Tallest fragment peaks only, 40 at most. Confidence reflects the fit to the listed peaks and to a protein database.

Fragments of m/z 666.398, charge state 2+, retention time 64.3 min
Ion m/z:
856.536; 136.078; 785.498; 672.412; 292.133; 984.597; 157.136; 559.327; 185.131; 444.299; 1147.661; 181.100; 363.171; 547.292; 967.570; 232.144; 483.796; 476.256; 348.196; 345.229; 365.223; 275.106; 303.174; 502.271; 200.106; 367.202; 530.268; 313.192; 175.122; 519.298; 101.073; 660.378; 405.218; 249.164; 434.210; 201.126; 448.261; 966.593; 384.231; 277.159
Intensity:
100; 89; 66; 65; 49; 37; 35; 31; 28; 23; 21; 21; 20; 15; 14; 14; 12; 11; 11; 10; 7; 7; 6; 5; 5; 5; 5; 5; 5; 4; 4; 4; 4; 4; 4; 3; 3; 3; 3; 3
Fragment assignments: 175.122 = y1 +R, 232.144 = y2 +G, 345.229 = y3 +L, 444.299 = y4 +V, 559.327 = y5 +D, 672.412 = y6 +I, 785.498 = y7 +I, 856.536 = y8 +A, 984.597 = y9 +Q, 1147.661 = y10 +Y, 185.131 = b2 +AL, 348.196 = b3 +Y, 476.256 = b4 +Q, 547.292 = b5 +A, 660.378 = b6 +I, 966.593 = y9-H2O, 967.570 = y9-NH3, 483.796 = y9-H2O++, 530.268 = b5-NH3, 157.136 = a2, 448.261 = a4, 519.298 = a5, 200.106 = internal-QA, 249.164 = internal-LY-CO, 277.159 = internal-LY, 292.133 = internal-YQ, 313.192 = internal-QAI, 363.171 = internal-YQA, 405.218 = internal-LYQ, 101.073 = immonium Q, 136.078 = immonium Y
Possible identities:
1. ALYQAIIDVLGR | 0.99
Mods: none | Monoisotopic mass: 1330.7609 Da | Intensity explained: 92% | Protein match: Formamidopyrimidine-DNA glycosylase (mutM, A0A7Z8CY35) | Residues: 202-213 | Measured neutral mass: 1330.781 Da | Order not fixed by the main ion series: A1-L2

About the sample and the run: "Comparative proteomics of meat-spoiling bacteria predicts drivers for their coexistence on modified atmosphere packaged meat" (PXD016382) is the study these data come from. The sample: material: bacterial cells; medium: meat simulation medium; time: exponential growth phase. Proteolytic enzyme: trypsin. Instrument: Q Exactive HF-X, HCD.